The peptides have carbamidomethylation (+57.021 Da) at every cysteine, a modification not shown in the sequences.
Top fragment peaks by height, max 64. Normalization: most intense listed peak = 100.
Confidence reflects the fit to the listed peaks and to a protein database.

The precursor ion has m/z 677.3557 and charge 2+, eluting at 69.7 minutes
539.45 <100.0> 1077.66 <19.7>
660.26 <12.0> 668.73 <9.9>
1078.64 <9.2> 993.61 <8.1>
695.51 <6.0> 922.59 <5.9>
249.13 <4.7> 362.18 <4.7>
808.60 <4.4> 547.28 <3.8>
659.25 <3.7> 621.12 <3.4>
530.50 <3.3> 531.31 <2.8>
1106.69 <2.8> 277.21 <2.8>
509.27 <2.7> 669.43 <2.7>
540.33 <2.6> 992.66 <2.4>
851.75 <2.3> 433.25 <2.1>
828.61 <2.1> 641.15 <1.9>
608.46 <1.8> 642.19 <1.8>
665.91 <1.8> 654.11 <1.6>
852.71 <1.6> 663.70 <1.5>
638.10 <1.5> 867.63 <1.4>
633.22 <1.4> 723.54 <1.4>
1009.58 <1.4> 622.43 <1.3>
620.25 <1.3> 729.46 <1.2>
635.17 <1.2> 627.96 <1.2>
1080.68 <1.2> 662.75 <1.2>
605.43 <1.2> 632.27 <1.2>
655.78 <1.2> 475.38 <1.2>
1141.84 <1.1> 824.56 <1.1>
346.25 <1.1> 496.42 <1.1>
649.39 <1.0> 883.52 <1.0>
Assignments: 1077.66: y9+; 539.45: y9++; 621.12: y10++; 277.21: b2+; 992.66: b8+; 530.50: y9-H2O++; 249.13: a2+; 668.73: prec-H2O++; 1078.64: y9+ iso1
Proposed sequence: IYPEQTFISQK, 99%
Modifications: none | Elemental formula: C63H96N14O19 | Calculated monoisotopic mass: 1352.6976 Da | Organism: Staphylococcus aureus | Observed mass: 1352.697 Da | Residues whose order the peaks leave open: P3-I8, S9-K11

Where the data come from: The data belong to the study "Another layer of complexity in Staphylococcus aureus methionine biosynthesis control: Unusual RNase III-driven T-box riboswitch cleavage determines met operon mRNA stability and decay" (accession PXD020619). The sample was obtained from Staphylococcus aureus subsp. aureus str. Newman. Digestion: trypsin. Precursors were fragmented using CID. The fragment scans are low resolution (about ±0.5 m/z).